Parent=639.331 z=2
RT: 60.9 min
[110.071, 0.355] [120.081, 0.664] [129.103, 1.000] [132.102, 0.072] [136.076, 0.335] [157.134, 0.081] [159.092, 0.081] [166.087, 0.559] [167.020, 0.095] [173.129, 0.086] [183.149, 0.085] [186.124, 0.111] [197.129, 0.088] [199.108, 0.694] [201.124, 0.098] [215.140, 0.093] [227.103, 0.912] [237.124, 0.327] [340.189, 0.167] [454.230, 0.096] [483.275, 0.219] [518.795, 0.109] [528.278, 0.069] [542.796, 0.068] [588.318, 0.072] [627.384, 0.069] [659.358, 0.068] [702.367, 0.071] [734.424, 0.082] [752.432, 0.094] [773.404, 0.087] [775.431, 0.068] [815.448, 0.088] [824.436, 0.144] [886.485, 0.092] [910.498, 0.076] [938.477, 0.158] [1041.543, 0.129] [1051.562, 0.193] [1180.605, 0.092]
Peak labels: y1+ 166.087, y2+ 237.124, y8+ 824.436, y9+ 938.477, y10+ 1051.562, y11+ 1180.605, b2+ 227.103, b3+ 340.189, b4+ 454.230, b7+ 752.432, b9+ 910.498, b10+ 1041.543, b7-H2O+ 734.424, a2+ 199.108, internal-GK 186.124, internal-LT-H2O 197.129, internal-LT 215.140, imm. F 120.081
Matches:
- PELNGKLTGMAF	0.99
Modified residues: none | Monoisotopic mass: 1276.6486 Da | Intensity explained: 58% | Precursor neutral mass: 1276.647 Da | Order not shown by the fragments: G5-L7, T8-G9

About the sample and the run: Species in the dataset: Escherichia coli and Homo sapiens. Sample details: strain: A549; material: cells. Was there a digestion step? No, the peptides were measured without protease treatment. Tandem mass spectra were obtained on Orbitrap Exploris 480 by means of HCD fragmentation.